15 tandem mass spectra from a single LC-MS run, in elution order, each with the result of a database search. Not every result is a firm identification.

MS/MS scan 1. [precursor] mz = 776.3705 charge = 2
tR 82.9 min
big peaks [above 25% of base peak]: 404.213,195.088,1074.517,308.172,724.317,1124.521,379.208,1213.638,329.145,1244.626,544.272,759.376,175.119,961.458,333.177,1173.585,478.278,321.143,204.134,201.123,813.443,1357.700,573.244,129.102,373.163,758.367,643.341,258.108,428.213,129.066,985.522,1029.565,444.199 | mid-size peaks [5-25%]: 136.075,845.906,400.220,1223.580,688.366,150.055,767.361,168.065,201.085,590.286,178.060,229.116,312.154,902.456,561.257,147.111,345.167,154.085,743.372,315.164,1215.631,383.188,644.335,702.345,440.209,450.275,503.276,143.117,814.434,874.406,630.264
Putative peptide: GAEAVYSDAGQAE[Carbamidomethyl]VK
Conf.: fair, 65%
Peaks accounted for:
b2	129.07
y1-H2O	129.10
Imm-Y	136.08
y1	147.11
b3	258.11
b4	329.15
a5	400.22
b5	428.21
y6	688.37
precursor-H2O^2+	767.36
y9	961.46
y10	1124.52
y11	1223.58

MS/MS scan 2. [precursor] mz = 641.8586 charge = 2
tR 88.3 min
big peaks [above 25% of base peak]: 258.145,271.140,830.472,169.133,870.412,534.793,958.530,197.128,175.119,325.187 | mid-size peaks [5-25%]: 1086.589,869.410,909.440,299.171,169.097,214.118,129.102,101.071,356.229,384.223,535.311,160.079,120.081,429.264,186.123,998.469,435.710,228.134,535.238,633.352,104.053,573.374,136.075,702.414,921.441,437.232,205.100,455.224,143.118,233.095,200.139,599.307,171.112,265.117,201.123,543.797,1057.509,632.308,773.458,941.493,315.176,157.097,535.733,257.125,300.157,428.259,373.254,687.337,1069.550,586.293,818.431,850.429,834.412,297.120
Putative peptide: PVQQGAESIVVR
Conf.: firm, 99%
Elemental formula: C55H95N17O18; Calculated mass: 1281.7041 Da; Intensity explained: 33%; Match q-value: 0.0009; Termini: one end was not made by the enzyme
Peaks accounted for:
Imm-Q	101.07
a2	169.13
y1	175.12
b2	197.13
internal-QGA	257.13
b3	325.19
y3-NH3	356.23
y3	373.25
y10-H2O^2+	534.79
y10^2+	543.80
y5	573.37
precursor-NH3^2+	633.35
y6	702.41
y7	773.46
y8	830.47
y9	958.53
y10	1086.59

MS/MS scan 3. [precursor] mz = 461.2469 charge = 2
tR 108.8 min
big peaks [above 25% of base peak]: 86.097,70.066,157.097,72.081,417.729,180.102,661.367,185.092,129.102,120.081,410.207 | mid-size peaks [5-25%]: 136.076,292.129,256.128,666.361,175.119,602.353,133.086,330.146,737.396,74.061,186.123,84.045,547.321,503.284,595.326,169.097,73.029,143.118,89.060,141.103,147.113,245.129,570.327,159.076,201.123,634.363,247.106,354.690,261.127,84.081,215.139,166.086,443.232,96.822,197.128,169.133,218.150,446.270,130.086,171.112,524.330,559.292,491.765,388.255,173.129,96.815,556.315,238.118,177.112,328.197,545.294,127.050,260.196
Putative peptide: SPAAGKPFF
Conf.: firm, 99%
Elemental formula: C45H64N10O11; Calculated mass: 920.4756 Da; Intensity explained: 33%; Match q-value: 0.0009; Termini: one end was not made by the enzyme
Peaks accounted for:
Imm-P	70.07
Imm-K-NH3	84.08
Imm-F	120.08
a2	157.10
y1	166.09
b2	185.09
b3-H2O	238.12
b3	256.13
internal-AAGK	328.20
y3	410.21
y8^2+	417.73
y5	595.33
y6	666.36
y7	737.40

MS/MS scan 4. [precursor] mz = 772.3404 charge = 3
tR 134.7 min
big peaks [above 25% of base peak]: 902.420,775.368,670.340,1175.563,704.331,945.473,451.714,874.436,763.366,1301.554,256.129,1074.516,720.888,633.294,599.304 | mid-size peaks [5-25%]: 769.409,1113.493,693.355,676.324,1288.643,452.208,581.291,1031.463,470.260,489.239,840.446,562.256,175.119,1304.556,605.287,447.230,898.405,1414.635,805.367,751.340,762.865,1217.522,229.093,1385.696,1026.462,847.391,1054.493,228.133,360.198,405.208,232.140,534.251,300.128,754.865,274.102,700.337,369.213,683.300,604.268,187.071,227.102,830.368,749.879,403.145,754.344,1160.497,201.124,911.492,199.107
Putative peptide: NNAESIAFYSGEEPEAAETER selected as M+1
Conf.: firm, 99%
Elemental formula: C97H144N26O40; Calculated mass: 2313.0033 Da; Intensity explained: 27%; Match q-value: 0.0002
Peaks accounted for:
y1	175.12
b2	229.09
internal-SGE	274.10
b3	300.13
internal-SGEE	403.15
y3	405.21
y8^2+	451.71
y4	534.25
y5	605.29
y6	676.32
b7-NH3	683.30
y7	805.37
b8-NH3	830.37
b8	847.39
y8	902.42
y9	1031.46
y10	1160.50
y11	1217.52
y12	1304.56

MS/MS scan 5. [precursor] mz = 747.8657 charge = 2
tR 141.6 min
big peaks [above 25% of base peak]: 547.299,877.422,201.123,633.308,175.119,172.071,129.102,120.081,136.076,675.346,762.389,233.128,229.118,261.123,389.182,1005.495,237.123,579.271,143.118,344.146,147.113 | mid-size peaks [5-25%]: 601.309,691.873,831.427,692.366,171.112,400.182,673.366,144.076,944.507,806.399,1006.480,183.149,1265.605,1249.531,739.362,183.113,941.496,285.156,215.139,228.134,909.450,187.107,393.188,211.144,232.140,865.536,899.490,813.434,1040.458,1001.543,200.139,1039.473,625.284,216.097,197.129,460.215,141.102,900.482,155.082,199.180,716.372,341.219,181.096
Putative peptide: EVPYQANIWAM[Oxidation]R selected as M+1
Conf.: good, 95%
Elemental formula: C67H100N18O19S; Calculated mass: 1492.7133 Da; Intensity explained: 35%; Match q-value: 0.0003
Peaks accounted for:
Imm-Y	136.08
y1	175.12
a2	201.12
b2	229.12
internal-PYQ	389.18
y3	393.19
y4	579.27
y10-CH4SO^2+	601.31
y10^2+	633.31
y6	806.40
y7-CH4SO	813.43
y7	877.42
y8-CH4SO	941.50
y8	1005.50
y10	1265.61

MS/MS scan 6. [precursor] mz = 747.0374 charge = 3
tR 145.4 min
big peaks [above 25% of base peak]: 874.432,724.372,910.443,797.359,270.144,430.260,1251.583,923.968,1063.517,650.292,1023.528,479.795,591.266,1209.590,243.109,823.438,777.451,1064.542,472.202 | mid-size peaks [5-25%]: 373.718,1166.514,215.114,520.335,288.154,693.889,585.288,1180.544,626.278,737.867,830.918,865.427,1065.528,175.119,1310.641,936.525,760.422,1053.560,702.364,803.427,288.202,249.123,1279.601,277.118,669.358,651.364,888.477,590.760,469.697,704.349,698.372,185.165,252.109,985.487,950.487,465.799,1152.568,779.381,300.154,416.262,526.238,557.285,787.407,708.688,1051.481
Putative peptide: GGHQGSNYHLEAVQAAAAELSK selected as M+1
Conf.: fair, 70%
Peaks accounted for:
b3	252.11
b9^2+	469.70
b10^2+	526.24
b11^2+	590.76
b11^2+ isotope	591.27
b12^2+	626.28
y20^3+	708.69
y8	760.42
y9	888.48
y19-NH3^2+	985.49
b10	1051.48

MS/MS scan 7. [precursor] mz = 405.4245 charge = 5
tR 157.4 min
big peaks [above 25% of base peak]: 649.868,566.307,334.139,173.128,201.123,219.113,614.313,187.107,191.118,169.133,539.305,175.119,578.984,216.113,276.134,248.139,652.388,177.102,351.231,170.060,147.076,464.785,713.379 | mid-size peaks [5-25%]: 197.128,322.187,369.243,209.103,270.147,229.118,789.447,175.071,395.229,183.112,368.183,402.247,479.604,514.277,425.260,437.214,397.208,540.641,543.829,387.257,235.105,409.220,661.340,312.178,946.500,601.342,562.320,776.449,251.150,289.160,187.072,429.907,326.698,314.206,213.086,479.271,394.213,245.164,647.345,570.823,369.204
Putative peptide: SSIDLAHPDLALHLHLNR selected as M+1
Conf.: firm, 99%
Elemental formula: C89H144N28O26; Calculated mass: 2021.0807 Da; Intensity explained: 30%; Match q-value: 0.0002
Peaks accounted for:
a2	147.08
b2	175.07
y1	175.12
b3-H2O	270.15
y2	289.16
internal-LAH	322.19
y5^2+	326.70
y6^2+	395.23
internal-PDLA	397.21
y3	402.25
internal-DLAH	437.21
y12^3+	479.27
y12^3+ isotope	479.60
y4	539.31
y14^3+	540.64
y9^2+	543.83
y15^3+	578.98
y10^2+	601.34
y11^2+	649.87
y5	652.39
y6	789.45

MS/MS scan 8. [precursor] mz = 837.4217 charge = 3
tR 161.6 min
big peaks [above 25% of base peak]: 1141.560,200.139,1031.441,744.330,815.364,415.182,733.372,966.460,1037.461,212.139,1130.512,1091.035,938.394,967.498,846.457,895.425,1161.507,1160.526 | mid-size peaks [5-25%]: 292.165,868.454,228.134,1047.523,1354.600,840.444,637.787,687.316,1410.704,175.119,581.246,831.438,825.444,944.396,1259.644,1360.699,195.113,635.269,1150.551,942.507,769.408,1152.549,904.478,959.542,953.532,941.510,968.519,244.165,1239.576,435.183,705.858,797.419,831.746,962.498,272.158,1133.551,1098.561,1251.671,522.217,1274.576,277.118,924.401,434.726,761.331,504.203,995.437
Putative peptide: not identified

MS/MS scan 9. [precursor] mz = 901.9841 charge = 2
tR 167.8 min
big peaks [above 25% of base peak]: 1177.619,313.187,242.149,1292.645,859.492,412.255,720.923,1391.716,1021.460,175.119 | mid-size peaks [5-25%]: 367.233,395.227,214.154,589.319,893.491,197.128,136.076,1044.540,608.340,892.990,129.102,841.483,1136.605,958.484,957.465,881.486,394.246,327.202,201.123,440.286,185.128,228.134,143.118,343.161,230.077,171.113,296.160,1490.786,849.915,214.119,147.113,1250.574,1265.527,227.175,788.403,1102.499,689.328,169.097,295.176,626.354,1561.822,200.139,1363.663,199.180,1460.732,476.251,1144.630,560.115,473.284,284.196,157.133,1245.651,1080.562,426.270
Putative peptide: QLAVVDPGSFSNVVATAK
Conf.: good, 90%
Elemental formula: C80H131N21O26; Calculated mass: 1801.9574 Da; Intensity explained: 52%; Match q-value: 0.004; Termini: one end was not made by the enzyme
Peaks accounted for:
y1-H2O	129.10
internal-AV-CO	143.12
y1	147.11
internal-LA-CO	157.13
internal-AV	171.11
internal-LA	185.13
y2-H2O	200.14
y2-NH3	201.12
internal-NV	214.12
a2	214.15
b2	242.15
internal-LAV	284.20
b3-H2O	295.18
b3-NH3	296.16
b3	313.19
b4-H2O	394.25
b4-NH3	395.23
b4	412.26
y12^2+	589.32
b6-H2O	608.34
b6	626.35
y11	1080.56
y12	1177.62
y13	1292.65
y14	1391.72
y15	1490.79
y16	1561.82

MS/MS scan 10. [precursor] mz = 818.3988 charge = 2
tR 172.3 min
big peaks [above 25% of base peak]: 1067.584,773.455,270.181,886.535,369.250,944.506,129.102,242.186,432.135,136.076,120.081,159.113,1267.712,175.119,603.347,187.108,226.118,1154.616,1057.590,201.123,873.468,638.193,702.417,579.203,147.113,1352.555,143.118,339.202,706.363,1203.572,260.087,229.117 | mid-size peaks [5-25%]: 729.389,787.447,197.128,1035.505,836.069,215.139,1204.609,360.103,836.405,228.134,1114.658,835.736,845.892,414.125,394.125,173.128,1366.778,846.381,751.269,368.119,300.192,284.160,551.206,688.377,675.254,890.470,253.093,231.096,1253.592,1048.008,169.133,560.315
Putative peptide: [Carbamidomethyl]-SDGDFLAEEAVQAVK
Conf.: speculative, 15%
Other contenders: SD[Carbamidomethyl]GDFLAEEAVQAVK, speculative, 10%; SDGD[Carbamidomethyl]FLAEEAVQAVK, speculative, 10%
Same sequence; the site is what is uncertain.
Peaks accounted for, assuming the first:
Imm-F	120.08
y1-H2O	129.10
y1	147.11
b2	260.09
y3-NH3	300.19
b4-H2O	414.13
b4	432.14
a5	551.21
b5	579.20
y8	873.47
y9	944.51
y10	1057.59

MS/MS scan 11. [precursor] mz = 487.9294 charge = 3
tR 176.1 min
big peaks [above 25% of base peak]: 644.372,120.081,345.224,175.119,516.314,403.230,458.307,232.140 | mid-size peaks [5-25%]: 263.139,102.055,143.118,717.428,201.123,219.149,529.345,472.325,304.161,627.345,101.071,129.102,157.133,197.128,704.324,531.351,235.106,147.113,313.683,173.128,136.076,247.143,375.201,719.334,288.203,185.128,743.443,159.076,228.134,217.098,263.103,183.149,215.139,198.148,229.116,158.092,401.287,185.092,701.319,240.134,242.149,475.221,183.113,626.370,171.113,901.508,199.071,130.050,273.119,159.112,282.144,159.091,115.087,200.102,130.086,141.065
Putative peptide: FDPSLSGLQLVER selected as M+1
Conf.: firm, 99%
Elemental formula: C65H105N17O21; Calculated mass: 1459.7671 Da; Intensity explained: 41%; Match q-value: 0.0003
Peaks accounted for:
Imm-Q	101.07
Imm-E	102.06
Imm-F	120.08
y1-NH3	158.09
y1	175.12
a2	235.11
b2	263.10
y2	304.16
y5-H2O^2+	313.68
y3	403.23
y4	516.31
y5-NH3	627.35
y5	644.37
b7	704.32
y8	901.51

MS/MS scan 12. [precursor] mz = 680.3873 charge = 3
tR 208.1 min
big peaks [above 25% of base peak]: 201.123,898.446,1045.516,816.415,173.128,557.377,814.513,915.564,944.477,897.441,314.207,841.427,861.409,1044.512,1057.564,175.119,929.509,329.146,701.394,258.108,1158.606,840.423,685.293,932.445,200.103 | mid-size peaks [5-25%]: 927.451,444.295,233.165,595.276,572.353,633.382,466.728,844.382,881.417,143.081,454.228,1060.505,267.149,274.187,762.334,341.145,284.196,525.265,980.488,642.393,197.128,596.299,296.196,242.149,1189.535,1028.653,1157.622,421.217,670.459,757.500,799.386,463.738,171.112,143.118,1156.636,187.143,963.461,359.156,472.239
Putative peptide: AAESIVANPGTITGSIGVILR
Conf.: firm, 99%
Elemental formula: C89H155N25O29; Calculated mass: 2038.1423 Da; Intensity explained: 21%; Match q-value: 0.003; Termini: one end was not made by the enzyme
Peaks accounted for:
b2	143.08
y1	175.12
internal-IVA	284.20
b4-H2O	341.15
b4	359.16
b5-H2O	454.23
b5	472.24
y5	557.38
y13-H2O^2+	633.38
y13^2+	642.39
y6	670.46
y7	757.50
y8	814.51
y9	915.56
y10	1028.65

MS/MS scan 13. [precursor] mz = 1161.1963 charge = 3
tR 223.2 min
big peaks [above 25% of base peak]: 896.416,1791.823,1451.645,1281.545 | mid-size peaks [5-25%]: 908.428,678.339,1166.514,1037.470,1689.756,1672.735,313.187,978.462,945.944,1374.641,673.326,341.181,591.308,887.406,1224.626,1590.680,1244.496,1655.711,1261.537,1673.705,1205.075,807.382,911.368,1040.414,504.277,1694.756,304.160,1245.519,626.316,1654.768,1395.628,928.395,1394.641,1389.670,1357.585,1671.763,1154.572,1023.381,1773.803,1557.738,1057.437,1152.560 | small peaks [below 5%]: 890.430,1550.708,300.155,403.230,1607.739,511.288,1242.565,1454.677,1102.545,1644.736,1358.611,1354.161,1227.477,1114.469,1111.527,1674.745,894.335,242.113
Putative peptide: GNDNWNNLEGFITDVPSGVGLDEETESSTVER selected as M+1
Conf.: firm, 99%
Elemental formula: C146H222N40O59; Calculated mass: 3479.5601 Da; Intensity explained: 73%; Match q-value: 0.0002
Peaks accounted for:
internal-PSG	242.11
internal-LEG	300.16
y2	304.16
internal-VPSG	341.18
y3	403.23
y4	504.28
internal-PSGVGL	511.29
y5	591.31
y6	678.34
y7	807.38
y17-H2O^2+	887.41
y8-H2O	890.43
y17^2+	896.42
y8	908.43
b8-NH3	911.37
b8	928.40
y18^2+	945.94
y9	1037.47
b9-NH3	1040.41
b9	1057.44
b10	1114.47
y10	1166.51
b11-NH3	1244.50
b11	1261.54
y11	1281.55
b12-NH3	1357.59
y12	1394.64
y13	1451.65
y14	1550.71
b14	1590.68
y15	1607.74
b15-H2O	1671.76
b15-NH3	1672.74
b15	1689.76
y16	1694.76
y17-H2O	1773.80
y17	1791.82

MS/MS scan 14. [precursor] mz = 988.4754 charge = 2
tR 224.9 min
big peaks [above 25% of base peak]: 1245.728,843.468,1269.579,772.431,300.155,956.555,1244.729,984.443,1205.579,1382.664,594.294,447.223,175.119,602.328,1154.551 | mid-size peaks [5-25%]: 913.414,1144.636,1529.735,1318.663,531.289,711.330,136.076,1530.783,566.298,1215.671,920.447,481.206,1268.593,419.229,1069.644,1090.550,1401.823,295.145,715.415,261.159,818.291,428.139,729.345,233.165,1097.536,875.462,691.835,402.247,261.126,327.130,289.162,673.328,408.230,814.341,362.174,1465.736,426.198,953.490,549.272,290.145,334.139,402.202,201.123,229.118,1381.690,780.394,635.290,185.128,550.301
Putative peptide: ADIFFIN[Deamidated]GLGM[Oxidation]ETFLDR
Conf.: firm, 98%
Elemental formula: C90H134N20O28S; Calculated mass: 1974.9397 Da; Intensity explained: 41%; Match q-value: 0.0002
Peaks accounted for:
y1	175.12
y2	290.15
b3	300.16
internal-IFF	408.23
a4	419.23
b4	447.22
y9^2+	549.27
y4	550.30
a5	566.30
b5	594.29
y11^2+	635.29
y12^2+	691.84
y6	780.39
y8-CH4SO	920.45
y8	984.44
y10-CH4SO	1090.55
y9	1097.54
y10	1154.55
y11-CH4SO	1205.58
y11	1269.58
y12-CH4SO	1318.66
y12	1382.66
y13-CH4SO	1465.74
y13	1529.74

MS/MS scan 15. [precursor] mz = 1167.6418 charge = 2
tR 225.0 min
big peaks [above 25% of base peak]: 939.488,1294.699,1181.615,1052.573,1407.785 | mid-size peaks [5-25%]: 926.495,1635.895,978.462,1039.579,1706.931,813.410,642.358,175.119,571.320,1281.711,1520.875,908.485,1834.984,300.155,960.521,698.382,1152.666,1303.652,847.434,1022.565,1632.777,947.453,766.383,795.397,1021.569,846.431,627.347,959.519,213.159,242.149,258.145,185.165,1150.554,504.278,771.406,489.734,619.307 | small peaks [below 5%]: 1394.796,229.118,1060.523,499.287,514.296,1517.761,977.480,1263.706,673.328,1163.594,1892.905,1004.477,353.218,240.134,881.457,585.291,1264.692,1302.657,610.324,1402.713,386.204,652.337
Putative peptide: IGSLQQADLLLELPAEAGPLER selected as M+1
Conf.: firm, 99%
Elemental formula: C103H173N27O34; Calculated mass: 2332.2638 Da; Intensity explained: 77%; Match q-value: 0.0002
Peaks accounted for:
y1	175.12
internal-DL	229.12
b3-H2O	240.13
internal-LQ	242.15
b3	258.15
internal-ADL	300.16
b4-H2O	353.22
internal-GSLQ	386.20
b5	499.29
y4	514.30
y5	571.32
b6-NH3	610.32
b6	627.35
y6	642.36
b7	698.38
y7	771.41
b8-H2O	795.40
b8	813.41
b9-H2O	908.49
b9	926.50
y9	939.49
b10-H2O	1021.57
b10-H2O isotope	1022.57
b10	1039.58
y10	1052.57
b11	1152.67
y11	1181.62
b12	1281.71
y12	1294.70
b13	1394.80
y13	1407.79
y14	1520.88
y15	1635.90
y16	1706.93
y17	1834.98

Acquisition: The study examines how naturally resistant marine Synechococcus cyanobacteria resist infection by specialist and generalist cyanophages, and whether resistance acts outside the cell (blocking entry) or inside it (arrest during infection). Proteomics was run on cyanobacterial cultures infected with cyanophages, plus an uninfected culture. The sample: organism: Synechococcus; treatment: cyanophage infection. Cleavage enzyme: trypsin. Instrument and fragmentation method: Q Exactive, HCD.